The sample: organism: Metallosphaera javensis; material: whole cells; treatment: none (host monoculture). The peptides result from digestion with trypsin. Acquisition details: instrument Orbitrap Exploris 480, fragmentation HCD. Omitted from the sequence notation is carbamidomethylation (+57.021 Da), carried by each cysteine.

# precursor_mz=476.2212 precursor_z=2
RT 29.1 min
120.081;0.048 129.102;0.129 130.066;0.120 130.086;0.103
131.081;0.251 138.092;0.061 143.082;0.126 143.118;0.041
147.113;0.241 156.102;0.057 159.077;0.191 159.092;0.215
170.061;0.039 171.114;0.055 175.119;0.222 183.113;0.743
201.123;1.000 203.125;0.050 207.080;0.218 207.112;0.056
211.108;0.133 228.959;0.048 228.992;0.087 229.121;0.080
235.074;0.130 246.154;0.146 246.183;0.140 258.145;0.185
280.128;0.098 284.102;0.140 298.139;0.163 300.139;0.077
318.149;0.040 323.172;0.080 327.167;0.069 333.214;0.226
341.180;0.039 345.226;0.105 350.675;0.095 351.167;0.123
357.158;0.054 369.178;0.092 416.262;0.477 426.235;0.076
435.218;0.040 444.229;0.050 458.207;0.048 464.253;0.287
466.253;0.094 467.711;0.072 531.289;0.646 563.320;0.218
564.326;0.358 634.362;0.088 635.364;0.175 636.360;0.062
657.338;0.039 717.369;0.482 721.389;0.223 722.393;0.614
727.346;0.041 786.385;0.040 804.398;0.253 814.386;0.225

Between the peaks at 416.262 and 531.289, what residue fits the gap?
Delta = 115.027; match: aspartate (D) (residue mass 115.027).

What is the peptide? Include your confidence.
{"M[Oxidation]SWDAVAR": 0.99}

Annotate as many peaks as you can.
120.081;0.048 [n/a] 129.102;0.129 [n/a] 130.066;0.120 [n/a] 130.086;0.103 [n/a]
131.081;0.251 [n/a] 138.092;0.061 [n/a] 143.082;0.126 [n/a] 143.118;0.041 [n/a]
147.113;0.241 [n/a] 156.102;0.057 [n/a] 159.077;0.191 [n/a] 159.092;0.215 [Imm-W]
170.061;0.039 [n/a] 171.114;0.055 [n/a] 175.119;0.222 [y1] 183.113;0.743 [n/a]
201.123;1.000 [n/a] 203.125;0.050 [n/a] 207.080;0.218 [a2] 207.112;0.056 [n/a]
211.108;0.133 [n/a] 228.959;0.048 [n/a] 228.992;0.087 [n/a] 229.121;0.080 [n/a]
235.074;0.130 [b2] 246.154;0.146 [y2] 246.183;0.140 [n/a] 258.145;0.185 [n/a]
280.128;0.098 [n/a] 284.102;0.140 [n/a] 298.139;0.163 [n/a] 300.139;0.077 [n/a]
318.149;0.040 [n/a] 323.172;0.080 [n/a] 327.167;0.069 [n/a] 333.214;0.226 [n/a]
341.180;0.039 [n/a] 345.226;0.105 [y3] 350.675;0.095 [y6-NH3²⁺] 351.167;0.123 [n/a]
357.158;0.054 [b3-CH4SO] 369.178;0.092 [n/a] 416.262;0.477 [y4] 426.235;0.076 [n/a]
435.218;0.040 [n/a] 444.229;0.050 [n/a] 458.207;0.048 [n/a] 464.253;0.287 [n/a]
466.253;0.094 [n/a] 467.711;0.072 [p-NH3²⁺] 531.289;0.646 [y5] 563.320;0.218 [n/a]
564.326;0.358 [n/a] 634.362;0.088 [n/a] 635.364;0.175 [n/a] 636.360;0.062 [n/a]
657.338;0.039 [n/a] 717.369;0.482 [y6] 721.389;0.223 [n/a] 722.393;0.614 [n/a]
727.346;0.041 [n/a] 786.385;0.040 [y7-H2O] 804.398;0.253 [y7] 814.386;0.225 [n/a]

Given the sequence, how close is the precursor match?
Computed m/z 476.2213, giving -0.2 ppm error.

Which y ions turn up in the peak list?
y1, y2, y3, y4, y5, y6 and y7.

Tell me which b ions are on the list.
b2.

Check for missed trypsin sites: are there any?
Count: 0.